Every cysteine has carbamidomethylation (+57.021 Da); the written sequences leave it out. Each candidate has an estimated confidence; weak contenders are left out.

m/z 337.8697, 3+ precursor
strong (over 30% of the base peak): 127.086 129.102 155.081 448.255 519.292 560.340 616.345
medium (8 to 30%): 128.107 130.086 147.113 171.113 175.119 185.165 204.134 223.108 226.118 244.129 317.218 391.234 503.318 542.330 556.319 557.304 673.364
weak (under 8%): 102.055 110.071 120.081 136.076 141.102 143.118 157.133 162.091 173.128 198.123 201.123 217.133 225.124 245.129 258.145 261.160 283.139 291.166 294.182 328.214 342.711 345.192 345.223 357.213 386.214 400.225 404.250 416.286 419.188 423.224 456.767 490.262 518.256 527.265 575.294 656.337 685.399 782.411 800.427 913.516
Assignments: 147.11 -> y1 +K, 171.11 -> y3(2+) +PP, 400.23 -> y7(2+), 129.10 -> y1-18, 130.09 -> y1-17, 782.41 -> y7-17, 185.17 -> a2
Rank 1: IVQSSRPPK
Est. probability: 0.90
Lower-ranked matches: nothing close
Formula: C44H78N14O13
Monoisotopic mass: 1010.5873 Da
Error: -0.0 ppm
Share of listed intensity explained: 13%
Bond coverage: 3 of 8
Order not fixed by the main ion series: I1-V2, Q3-R6

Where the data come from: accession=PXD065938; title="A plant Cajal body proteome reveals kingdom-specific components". The sample material stems from Nicotiana benthamiana. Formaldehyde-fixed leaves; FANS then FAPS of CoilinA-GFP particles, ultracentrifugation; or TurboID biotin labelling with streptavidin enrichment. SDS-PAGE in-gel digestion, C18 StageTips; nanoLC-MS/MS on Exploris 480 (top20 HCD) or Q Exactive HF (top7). Conditions of this sample: material: leaf nuclear fractions and isolated Cajal bodies; extract: fluorescence-activated sorted nuclei and particles, crosslink reversed; method: label-free, Orbitrap Exploris 480, top20 HCD; pooled peak list. The digest was prepared with trypsin. Processing: isotope clusters collapsed and converted to charge 1; other peaks left as measured.